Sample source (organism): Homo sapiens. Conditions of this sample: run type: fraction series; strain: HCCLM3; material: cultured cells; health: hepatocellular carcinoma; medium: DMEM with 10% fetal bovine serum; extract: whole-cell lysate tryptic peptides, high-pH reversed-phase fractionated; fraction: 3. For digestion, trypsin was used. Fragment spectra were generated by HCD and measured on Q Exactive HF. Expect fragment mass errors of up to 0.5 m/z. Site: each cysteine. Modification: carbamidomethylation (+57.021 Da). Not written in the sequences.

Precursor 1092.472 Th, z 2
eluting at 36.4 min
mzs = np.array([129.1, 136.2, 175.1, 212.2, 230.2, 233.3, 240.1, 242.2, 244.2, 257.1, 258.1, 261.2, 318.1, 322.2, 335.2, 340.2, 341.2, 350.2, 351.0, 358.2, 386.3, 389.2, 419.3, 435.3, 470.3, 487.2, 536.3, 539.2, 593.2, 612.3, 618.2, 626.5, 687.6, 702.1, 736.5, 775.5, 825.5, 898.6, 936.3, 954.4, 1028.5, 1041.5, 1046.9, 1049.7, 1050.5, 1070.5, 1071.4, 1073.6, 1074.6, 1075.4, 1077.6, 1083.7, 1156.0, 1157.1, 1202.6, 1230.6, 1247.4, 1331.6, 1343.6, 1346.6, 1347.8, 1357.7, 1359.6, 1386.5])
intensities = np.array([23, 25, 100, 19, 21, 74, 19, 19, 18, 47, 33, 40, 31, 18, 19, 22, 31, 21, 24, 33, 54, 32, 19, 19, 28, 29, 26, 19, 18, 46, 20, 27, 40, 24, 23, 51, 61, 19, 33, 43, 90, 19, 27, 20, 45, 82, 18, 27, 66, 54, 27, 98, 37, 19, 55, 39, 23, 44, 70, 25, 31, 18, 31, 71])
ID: FIQQTYPSGGEEQAQYCR with a sodium ion in place of a proton (+21.982 Da); the site is not settled 90%
Protein: Programmed cell death 6-interacting protein (PDCD6IP, Q8WUM4); Location: 24-41; Organism: Homo sapiens; Measured neutral mass: 2182.929 Da
Explained peaks:
- y1, 175.1
- y2, 335.2
- y4, 626.5
- y6, 825.5
- y7, 954.4
- y15^2+, 898.6
- b2, 261.2
- b3, 389.2
- b5, 618.2
- b11, 1230.6
- b12, 1359.6
- b2-NH3, 244.2
- a2, 233.3
- p-H2O^2+, 1083.7
- Y immonium, 136.2